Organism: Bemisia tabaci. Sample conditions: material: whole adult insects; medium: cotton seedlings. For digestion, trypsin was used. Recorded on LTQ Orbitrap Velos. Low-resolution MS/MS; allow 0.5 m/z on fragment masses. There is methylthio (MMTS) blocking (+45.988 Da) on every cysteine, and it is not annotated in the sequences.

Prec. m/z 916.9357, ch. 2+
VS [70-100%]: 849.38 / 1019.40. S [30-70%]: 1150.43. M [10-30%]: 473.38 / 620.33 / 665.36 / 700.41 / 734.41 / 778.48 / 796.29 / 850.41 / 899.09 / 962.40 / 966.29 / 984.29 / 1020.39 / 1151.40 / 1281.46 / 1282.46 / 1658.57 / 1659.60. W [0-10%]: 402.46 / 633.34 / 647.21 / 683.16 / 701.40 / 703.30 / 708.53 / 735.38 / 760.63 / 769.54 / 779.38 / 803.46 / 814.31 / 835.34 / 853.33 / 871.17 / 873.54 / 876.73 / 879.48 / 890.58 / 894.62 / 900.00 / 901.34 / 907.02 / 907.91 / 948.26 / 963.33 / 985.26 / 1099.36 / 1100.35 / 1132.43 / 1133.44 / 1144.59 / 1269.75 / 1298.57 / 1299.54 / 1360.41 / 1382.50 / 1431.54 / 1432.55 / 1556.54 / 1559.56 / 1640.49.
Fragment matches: 620.33: y5+, 734.41: y6+, 849.38: y7+, 962.40: y8+, 1019.40: y9+, 1150.43: y10+, 1281.46: y11+, 1382.50: y12+, 1556.54: y14+, 683.16: b6+, 814.31: b7+, 871.17: b8+, 984.29: b9+, 1099.36: b10+, 1360.41: b12+, 1431.54: b13+, 1559.56: b14+, 1658.57: b15+, 1132.43: y10-H2O+, 1133.44: y10-NH3+, 796.29: b7-H2O+, 853.33: b8-H2O+, 966.29: b9-H2O+, 907.91: parent-H2O++, 850.41: y7+ isotope, 963.33: y8+ isotope, 985.26: b9+ isotope, 1020.39: y9+ isotope, 1100.35: b10+ isotope, 1151.40: y10+ isotope, 1282.46: y11+ isotope, 1432.55: b13+ isotope, 1659.60: b15+ isotope
Assignment: LYSSTMMGIDNFAQVR (99%)
Modifications: none
Molecular formula: C79H125N21O25S2
Mass error: -1.6 ppm
Share of listed intensity explained: 72%
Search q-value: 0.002
Protein match: Pentatricopeptide repeat-containing protein 2, mitochondrial (BEMITA_LOCUS13126, A0A9P0F763)
Taxon: Bemisia tabaci
Peptide ends: one end was not made by the enzyme
Stretches of unproven order: L1-Y2